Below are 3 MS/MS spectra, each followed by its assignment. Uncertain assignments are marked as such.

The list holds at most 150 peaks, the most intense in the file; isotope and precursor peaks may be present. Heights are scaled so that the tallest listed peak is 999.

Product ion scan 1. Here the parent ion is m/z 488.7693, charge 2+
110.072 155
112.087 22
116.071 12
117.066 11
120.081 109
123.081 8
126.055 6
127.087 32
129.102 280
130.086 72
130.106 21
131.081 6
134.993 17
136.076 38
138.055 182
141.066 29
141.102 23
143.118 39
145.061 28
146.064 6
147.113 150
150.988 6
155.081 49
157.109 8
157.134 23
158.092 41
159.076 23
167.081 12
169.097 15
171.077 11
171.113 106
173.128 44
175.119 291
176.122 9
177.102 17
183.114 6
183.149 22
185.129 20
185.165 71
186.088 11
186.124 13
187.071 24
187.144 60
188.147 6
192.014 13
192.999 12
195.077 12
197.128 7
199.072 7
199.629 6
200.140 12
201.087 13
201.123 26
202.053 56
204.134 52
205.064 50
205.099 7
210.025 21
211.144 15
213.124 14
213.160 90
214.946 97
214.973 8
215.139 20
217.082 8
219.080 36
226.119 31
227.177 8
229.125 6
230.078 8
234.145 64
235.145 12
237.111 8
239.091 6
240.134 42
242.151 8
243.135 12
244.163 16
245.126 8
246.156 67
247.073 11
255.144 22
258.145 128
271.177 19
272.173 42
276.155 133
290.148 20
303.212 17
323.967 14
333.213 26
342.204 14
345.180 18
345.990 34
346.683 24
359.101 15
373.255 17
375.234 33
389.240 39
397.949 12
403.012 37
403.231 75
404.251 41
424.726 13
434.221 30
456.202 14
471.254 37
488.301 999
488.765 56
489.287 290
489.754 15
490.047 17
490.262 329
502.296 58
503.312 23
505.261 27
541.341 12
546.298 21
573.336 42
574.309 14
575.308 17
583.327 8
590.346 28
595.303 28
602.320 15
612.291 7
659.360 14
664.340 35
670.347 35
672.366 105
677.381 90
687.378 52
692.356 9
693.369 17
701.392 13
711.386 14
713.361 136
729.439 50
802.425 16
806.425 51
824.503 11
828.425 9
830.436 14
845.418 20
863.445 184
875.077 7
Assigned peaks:
y1: 147.11
y2: 234.15
y3: 333.21
y4: 404.25
y6: 590.35
y7: 677.38
y8: 806.43
y9: 863.45
b2: 171.11
y1-H2O: 129.10
y1-NH3: 130.09
a2: 143.12
parent²⁺: 488.77
SVA-H2O internal: 240.13
SVA internal: 258.15
y1-H2O M+1: 130.11
Candidate: LGESSVAVSK 99%

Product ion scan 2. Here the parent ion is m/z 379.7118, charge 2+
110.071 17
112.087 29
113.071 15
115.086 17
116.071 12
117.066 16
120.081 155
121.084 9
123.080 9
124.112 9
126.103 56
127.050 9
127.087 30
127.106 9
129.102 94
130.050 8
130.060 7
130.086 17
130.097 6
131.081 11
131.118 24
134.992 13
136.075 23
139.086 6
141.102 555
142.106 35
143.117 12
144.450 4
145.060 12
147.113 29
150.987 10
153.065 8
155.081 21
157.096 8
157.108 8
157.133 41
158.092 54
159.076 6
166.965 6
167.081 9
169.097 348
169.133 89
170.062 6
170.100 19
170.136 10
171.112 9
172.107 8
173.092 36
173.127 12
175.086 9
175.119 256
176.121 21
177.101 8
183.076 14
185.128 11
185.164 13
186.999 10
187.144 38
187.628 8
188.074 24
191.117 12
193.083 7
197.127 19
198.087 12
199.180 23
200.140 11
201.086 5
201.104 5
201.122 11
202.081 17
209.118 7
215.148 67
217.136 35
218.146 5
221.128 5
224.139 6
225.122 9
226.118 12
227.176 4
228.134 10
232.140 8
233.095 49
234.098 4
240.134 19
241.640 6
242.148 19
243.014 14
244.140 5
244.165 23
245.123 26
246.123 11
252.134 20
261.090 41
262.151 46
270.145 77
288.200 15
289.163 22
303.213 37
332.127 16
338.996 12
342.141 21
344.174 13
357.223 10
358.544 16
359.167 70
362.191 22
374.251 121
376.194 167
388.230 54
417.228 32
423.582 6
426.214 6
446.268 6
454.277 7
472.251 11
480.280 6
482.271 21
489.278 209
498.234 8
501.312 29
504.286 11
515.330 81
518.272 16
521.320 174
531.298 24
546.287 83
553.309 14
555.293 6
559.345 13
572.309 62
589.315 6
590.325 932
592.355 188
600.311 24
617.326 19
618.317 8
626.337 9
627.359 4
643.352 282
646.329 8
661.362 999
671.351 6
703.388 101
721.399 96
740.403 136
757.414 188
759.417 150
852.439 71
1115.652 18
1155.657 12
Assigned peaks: -
Candidate: unidentified

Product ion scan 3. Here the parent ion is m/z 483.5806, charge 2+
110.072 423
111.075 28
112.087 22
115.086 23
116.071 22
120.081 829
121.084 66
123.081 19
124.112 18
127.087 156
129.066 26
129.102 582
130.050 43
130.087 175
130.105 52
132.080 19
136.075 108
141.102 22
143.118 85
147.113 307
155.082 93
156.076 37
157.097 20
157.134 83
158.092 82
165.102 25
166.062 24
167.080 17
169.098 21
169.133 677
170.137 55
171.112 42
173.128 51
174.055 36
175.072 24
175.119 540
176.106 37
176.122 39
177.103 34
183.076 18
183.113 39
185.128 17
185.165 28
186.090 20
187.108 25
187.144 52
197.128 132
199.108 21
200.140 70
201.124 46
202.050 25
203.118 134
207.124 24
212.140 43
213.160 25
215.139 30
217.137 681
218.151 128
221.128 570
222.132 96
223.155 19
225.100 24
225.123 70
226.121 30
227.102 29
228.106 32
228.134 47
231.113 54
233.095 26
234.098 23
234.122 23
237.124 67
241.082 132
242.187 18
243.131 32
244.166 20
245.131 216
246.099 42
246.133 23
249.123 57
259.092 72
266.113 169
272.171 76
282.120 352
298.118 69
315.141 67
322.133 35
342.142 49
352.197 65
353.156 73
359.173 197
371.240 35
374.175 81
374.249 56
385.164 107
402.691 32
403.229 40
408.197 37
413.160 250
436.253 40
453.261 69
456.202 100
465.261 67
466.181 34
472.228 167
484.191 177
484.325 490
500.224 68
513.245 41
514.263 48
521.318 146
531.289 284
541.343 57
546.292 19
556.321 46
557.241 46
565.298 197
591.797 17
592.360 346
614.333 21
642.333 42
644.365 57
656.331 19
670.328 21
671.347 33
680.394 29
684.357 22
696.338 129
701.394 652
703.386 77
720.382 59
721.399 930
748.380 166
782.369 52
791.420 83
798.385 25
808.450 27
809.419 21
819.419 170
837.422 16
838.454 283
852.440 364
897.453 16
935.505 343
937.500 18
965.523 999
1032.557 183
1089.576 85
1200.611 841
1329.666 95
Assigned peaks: -
Candidate: unidentified

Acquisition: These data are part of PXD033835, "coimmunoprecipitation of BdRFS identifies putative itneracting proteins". Sampled organism(s): Brachypodium distachyon. Sample details: material: leaf; health: healthy; extract: co-immunoprecipitation eluate, in-gel trypsin digest. The sample was digested using trypsin. For these measurements the instrument was Q Exactive HF. These are deconvoluted peaks, so an ion of higher charge, the precursor included, can appear at its 1+ m/z.